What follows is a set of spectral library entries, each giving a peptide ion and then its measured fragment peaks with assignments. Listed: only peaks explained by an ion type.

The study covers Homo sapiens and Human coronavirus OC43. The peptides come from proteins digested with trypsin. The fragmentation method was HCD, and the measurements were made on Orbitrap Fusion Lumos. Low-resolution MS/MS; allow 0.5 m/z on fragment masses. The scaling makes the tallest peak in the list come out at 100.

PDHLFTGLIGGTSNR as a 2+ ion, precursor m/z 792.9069
332.24(17.6) b3-18,
350.18(100.0) b3,
351.36(10.3) b3 13C,
463.19(29.8) b4,
591.09(32.2) y6,
592.14(7.2) y6 13C,
687.32(59.4) y13^2 or y7-17,
704.44(19.5) y7,
711.42(11.2) b6,
784.89(35.7) precursor-17^2,
817.52(13.9) y8,
874.42(19.7) y9,
957.48(17.3) y10-18,
975.54(58.1) y10,
1122.67(45.7) y11,
1235.82(8.9) y12
Match confidence: 99%

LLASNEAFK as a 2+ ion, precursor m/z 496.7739
120.19(3.0) imm. F,
129.13(2.3) y1-18,
147.20(5.3) y1,
199.27(79.3) a2,
227.21(28.9) b2,
294.32(9.5) y2,
298.30(2.4) b3,
365.25(8.3) y3,
476.20(3.4) y4-18,
494.33(3.5) y4,
608.37(4.2) y5,
695.36(24.7) y6,
696.44(3.2) y6 13C,
766.40(100.0) y7,
767.48(11.0) y7 13C,
879.47(20.2) y8,
880.34(3.7) y8 13C
Match confidence: 99%